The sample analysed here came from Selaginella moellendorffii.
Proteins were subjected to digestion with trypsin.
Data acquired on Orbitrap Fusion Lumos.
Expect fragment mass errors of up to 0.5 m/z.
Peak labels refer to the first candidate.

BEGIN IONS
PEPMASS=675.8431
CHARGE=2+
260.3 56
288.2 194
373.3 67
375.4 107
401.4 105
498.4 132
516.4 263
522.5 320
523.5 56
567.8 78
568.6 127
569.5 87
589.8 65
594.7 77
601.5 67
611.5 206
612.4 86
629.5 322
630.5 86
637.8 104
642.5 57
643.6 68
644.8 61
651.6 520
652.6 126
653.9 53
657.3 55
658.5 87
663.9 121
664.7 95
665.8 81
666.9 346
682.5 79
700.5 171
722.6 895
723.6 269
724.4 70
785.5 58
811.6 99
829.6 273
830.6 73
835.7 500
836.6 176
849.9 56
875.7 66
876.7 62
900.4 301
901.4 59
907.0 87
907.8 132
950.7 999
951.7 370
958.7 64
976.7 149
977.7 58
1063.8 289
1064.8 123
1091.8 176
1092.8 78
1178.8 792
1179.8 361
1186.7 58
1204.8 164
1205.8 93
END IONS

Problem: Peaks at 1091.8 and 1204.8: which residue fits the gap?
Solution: The spacing comes out at 113.0. That corresponds to leucine or isoleucine (L/I), residue mass 113.1.

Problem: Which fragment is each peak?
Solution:
b3	288.2
a4	373.3
y3	375.4
b4	401.4
b5-H2O	498.4
b5	516.4
y4	522.5
y4 isotope	523.5
a6	601.5
b6-H2O	611.5
b6-H2O isotope	612.4
b6	629.5
b6 isotope	630.5
y5	651.6
y5 isotope	652.6
precursor-H2O++	666.9
b7-H2O	682.5
b7	700.5
y6	722.6
y6 isotope	723.6
b8-H2O	811.6
b8	829.6
b8 isotope	830.6
y7	835.7
y7 isotope	836.6
y8	950.7
y8 isotope	951.7
b9-H2O	958.7
b9	976.7
b9 isotope	977.7
y9	1063.8
y9 isotope	1064.8
b10	1091.8
b10 isotope	1092.8
y10	1178.8
y10 isotope	1179.8
b11-H2O	1186.7
b11	1204.8
b11 isotope	1205.8

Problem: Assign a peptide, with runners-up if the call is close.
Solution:
#1 TADLDLAEFDIK 99%

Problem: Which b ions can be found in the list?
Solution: b3, b4, b5, b6, b7, b8, b9, b10 and b11.

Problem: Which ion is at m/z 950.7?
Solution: Peak m/z 950.7 -> y8: the last 8 residues (DLAEFDIK), charge 1+.